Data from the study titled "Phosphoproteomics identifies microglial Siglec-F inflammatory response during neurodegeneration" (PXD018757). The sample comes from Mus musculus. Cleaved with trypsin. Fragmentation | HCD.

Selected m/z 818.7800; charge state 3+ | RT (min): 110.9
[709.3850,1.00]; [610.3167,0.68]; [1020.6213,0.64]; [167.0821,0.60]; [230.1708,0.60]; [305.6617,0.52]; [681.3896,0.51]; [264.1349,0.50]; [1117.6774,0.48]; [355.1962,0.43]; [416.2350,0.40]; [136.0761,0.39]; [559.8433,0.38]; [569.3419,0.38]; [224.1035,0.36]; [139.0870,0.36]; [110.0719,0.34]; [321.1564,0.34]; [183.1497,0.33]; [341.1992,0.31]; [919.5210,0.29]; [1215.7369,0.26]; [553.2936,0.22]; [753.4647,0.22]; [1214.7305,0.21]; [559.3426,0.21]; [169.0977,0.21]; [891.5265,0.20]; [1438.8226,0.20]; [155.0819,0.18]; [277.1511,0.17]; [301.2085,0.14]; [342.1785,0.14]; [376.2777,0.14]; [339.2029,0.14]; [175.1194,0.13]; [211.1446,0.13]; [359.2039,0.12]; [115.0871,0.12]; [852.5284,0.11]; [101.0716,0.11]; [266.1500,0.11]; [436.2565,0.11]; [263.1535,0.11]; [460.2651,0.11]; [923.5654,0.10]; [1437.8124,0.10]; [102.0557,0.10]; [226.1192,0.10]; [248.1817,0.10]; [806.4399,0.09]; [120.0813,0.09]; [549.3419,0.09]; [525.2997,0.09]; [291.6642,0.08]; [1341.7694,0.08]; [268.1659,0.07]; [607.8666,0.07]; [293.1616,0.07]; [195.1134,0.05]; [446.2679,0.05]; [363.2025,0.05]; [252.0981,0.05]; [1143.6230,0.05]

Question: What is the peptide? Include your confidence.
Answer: [TMT6plex]-ADHGVPLPGS[Phospho]PPPAVALPLPSR [almost certain]

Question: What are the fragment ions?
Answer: 110.07 = imm H; 155.08 = int(PG); 169.10 = int(PA); 175.12 = y1+; 183.15 = int(PL-CO); 195.11 = int(PP); 211.14 = int(PL); 230.17 = tag ion; 266.15 = int(PPA); 268.17 = int(LPG); 277.15 = b3++; 301.21 = b1+; 305.66 = b4++; 339.20 = int(PAVA); 342.18 = y3-NH3+; 355.20 = b5++; 359.20 = y3+; 363.20 = int(PPPA); 416.24 = b2+; 436.26 = int(PPAVA); 460.27 = b7++; 525.30 = a3+; 549.34 = int(PPAVAL); 553.29 = b3+; 559.34 = y11++; 569.34 = y5+; 607.87 = y12++; 610.32 = b4+; 681.39 = a5+; 709.39 = b5+; 753.46 = y7+; 806.44 = b6+; 852.53 = y8+; 891.53 = a7+; 919.52 = b7+; 923.57 = y9+; 1020.62 = y10+; 1117.68 = y11+; 1214.73 = y12+; 1215.74 = y12+ M+1; 1437.81 = y15-H3PO4+